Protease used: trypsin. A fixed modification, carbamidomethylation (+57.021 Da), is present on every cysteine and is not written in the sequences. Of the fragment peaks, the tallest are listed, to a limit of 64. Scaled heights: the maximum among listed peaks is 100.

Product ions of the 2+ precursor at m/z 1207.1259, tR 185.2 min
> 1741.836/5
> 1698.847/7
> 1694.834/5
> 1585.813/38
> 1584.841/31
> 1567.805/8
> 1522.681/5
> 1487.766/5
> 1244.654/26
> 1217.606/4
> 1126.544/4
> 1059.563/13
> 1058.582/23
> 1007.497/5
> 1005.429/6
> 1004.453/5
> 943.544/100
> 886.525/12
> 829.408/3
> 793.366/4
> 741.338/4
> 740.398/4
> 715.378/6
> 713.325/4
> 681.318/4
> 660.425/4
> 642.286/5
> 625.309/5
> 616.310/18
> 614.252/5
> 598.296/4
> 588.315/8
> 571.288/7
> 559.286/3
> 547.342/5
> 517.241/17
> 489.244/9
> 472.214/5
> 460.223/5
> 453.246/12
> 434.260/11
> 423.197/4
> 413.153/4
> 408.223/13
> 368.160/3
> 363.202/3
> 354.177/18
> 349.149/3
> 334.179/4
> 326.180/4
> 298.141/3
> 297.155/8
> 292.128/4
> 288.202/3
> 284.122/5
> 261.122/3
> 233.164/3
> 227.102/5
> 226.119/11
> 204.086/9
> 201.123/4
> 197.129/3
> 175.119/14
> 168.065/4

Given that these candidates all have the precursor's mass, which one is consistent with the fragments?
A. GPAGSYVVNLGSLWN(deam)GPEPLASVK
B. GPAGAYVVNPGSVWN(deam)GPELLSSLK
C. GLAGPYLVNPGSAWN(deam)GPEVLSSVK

B. Matched ions (b and y): 1 for A, 16 for B and 1 for C.

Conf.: 98%
Marked peaks: internal LS at 201.123, b3 at 226.119, internal PE at 227.102, internal GPE at 284.122, internal GAY at 292.128, internal PAGA at 297.155, a5 at 326.180, internal AYV at 334.179, b5 at 354.177, y4 at 434.260, a6 at 489.244, b6 at 517.241, y5 at 547.342, internal PAGAYV at 559.286, a7 at 588.315, b7-H2O at 598.296, b7 at 616.310, internal PGSVWN(deam) at 642.286, y6 at 660.425, b8 at 715.378, b9 at 829.408, y8 at 886.525, y9 at 943.544, y10 at 1058.582, y11 at 1244.654, y14 at 1487.766, y15-NH3 at 1567.805, y15 at 1584.841, y16 at 1698.847